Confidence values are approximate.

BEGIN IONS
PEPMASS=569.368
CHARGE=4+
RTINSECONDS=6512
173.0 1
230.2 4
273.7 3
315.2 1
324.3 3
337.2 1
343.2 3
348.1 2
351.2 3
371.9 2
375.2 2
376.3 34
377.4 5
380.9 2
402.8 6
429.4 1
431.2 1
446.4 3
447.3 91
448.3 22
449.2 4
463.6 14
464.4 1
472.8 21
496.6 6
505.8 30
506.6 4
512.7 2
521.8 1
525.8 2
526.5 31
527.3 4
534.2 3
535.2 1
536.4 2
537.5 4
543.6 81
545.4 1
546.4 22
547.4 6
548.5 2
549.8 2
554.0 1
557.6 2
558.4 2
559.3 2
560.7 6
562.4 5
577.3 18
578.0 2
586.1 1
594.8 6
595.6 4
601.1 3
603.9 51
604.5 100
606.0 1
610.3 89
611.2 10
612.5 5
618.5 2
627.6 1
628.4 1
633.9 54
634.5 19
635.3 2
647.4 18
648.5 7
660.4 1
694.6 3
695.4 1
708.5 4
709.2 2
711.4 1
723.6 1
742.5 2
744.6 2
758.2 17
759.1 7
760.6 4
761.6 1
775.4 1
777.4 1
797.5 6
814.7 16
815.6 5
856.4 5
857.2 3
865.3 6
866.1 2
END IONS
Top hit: [+229.1629]-DIVHK[+229.1629]PGPIVLTVAK[+229.1629] (prob. 99%)
Modifications: a TMT 6/10/11-plex tag on the N-terminus, a TMT 6/10/11-plex tag on K5 and a TMT 6/10/11-plex tag on K15 | Molecular formula: C98[13C]12H187N22[15N]3O25 | Calculated monoisotopic mass: 2273.4444 Da | Intensity explained: 62% | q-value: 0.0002 | Protein's organism: Homo sapiens | Residues whose order the peaks leave open: D1-H4, P6-I9
Matched peaks: 376.3 [y1]; 447.3 [y2]; 546.4 [y3]; 647.4 [y4]; 760.6 [y5]; 612.5 [y10 2+]; 694.6 [b4]; 526.5 [b5 2+]; 708.5 [b9 2+]; 472.8 [b9 3+]; 758.2 [b10 2+]; 505.8 [b10 3+]; 814.7 [b11 2+]; 543.6 [b11 3+]; 577.3 [b12 3+]; 610.3 [b13 3+]; 633.9 [b14 3+]; 377.4 [y1 isotope]; 448.3 [y2 isotope]; 547.4 [y3 isotope]; 648.5 [y4 isotope]; 695.4 [b4 isotope]; 761.6 [y5 isotope]

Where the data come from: Material from Homo sapiens was analysed. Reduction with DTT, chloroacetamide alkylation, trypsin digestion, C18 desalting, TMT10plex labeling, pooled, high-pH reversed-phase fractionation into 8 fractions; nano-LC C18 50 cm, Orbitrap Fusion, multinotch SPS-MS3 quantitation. Protein digestion was performed with trypsin. MS2 spectra: CID, acquired on Orbitrap Fusion. Low-resolution MS/MS; allow 0.5 m/z on fragment masses.